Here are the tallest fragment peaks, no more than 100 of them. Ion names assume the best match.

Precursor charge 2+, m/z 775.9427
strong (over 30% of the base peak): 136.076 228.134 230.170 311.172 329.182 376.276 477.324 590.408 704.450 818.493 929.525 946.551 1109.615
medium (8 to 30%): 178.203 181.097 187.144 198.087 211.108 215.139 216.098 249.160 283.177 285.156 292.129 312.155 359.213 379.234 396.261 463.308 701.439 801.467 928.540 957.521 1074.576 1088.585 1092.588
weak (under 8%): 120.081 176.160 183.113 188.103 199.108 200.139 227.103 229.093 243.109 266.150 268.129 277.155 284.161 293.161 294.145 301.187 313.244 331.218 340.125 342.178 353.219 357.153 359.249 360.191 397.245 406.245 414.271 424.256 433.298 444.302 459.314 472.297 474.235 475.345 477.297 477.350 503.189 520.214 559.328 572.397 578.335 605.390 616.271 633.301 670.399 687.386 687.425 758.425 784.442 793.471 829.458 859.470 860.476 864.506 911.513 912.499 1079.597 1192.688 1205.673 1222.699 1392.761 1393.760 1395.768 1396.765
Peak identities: 376.28 is y(1), 477.32 is y(2), 590.41 is y(3), 704.45 is y(4), 818.49 is y(5), 946.55 is y(6), 1109.62 is y(7), 1222.70 is y(8), 228.13 is b(2), 329.18 is b(3), 359.25 is y(1)-NH3, 459.31 is y(2)-H2O, 572.40 is y(3)-H2O, 687.43 is y(4)-NH3, 801.47 is y(5)-NH3, 928.54 is y(6)-H2O, 929.53 is y(6)-NH3, 1092.59 is y(7)-NH3, 1205.67 is y(8)-NH3, 211.11 is b(2)-NH3, 311.17 is b(3)-H2O, 312.16 is b(3)-NH3, 424.26 is b(4)-H2O, 200.14 is a(2), 301.19 is a(3), 187.14 is int. TI-CO, 188.10 is int. NT-CO, 198.09 is int. NT-H2O, 215.14 is int. TI, 216.10 is int. NT, 229.09 is int. NN, 243.11 is int. QN, 249.16 is int. IY-CO, 277.16 is int. IY, 292.13 is int. YQ, 342.18 is int. NNL, 357.15 is int. QNN, 520.21 is int. YQNN, 136.08 is imm. Y, 230.17 is tag ion
Likeliest peptide: LNTIYQNNLTK[TMT6plex]
Posterior probability: 99%
PTMs: a TMT 6/10/11-plex tag on K11
Elemental formula: C66[13C]4H116N17[15N]O21
Calculated monoisotopic mass: 1549.8667 Da
Error: +2.7 ppm
Explained intensity: 74%
Backbone bonds with an ion: 9 of 10
Protein match: Glutathione reductase, mitochondrial (Gsr, P47791)
Protein positions: 132-142
Organism: Mus musculus
Neutral mass: 1549.871 Da

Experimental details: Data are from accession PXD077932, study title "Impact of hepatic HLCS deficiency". The analysed material came from Mus musculus. Sample conditions: run type: fraction series; material: liver; genotype: Hlcs floxed; time: 24 h fasted; tmt mix: eGFP-injected control and iCre-injected Hlcs liver knockout; fraction: 14. The digestion used trypsin. MS/MS on Orbitrap Fusion Lumos, fragmentation by HCD.